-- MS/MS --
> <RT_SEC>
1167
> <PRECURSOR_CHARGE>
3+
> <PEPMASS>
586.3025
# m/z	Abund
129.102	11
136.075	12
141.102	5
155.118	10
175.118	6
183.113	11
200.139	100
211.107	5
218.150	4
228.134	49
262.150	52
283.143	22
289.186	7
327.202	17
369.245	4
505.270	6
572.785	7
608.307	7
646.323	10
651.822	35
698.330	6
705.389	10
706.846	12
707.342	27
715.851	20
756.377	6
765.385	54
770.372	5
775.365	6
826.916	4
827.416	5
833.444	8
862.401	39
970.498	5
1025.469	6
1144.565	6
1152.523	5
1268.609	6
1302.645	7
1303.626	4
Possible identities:
1. NIVQSASSHQSIKDSR - 99%
Modified residues: none
Chemical formula: C71H121N25O27
Mass error: -0.4 ppm
Share of listed intensity explained: 71%
Cleavages seen: 11 of 15
Measured neutral mass: 1755.886 Da
Peak labels: 200.14 [a_2+], 765.39 [y_14++], 262.15 [y_2+], 228.13 [b_2+], 651.82 [y_12++], 707.34 [y_13-NH3++], 715.85 [y_13++], 327.20 [b_3+], 706.85 [y_13-H2O++], 705.39 [y_6+], 833.44 [y_7+], 572.79 [y_10++], 608.31 [y_11++], 1302.65 [y_12+], 1144.57 [y_10+], 756.38 [y_14-H2O++], 505.27 [y_4+], 175.12 [y_1+], 970.50 [y_8+], 770.37 [b_8-NH3+], 211.11 [b_2-NH3+]
Probable co-eluting peptide: FYSESNQAAR [z=2] - 646.32 [y_6+], 775.37 [y_7+], 862.40 [y_8+], 1025.47 [y_9+]

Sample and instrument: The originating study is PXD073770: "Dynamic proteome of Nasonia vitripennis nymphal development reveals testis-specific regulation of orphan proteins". Sample origin: Nasonia vitripennis. The protease used was trypsin. The mass spectrometer was Q Exactive HF.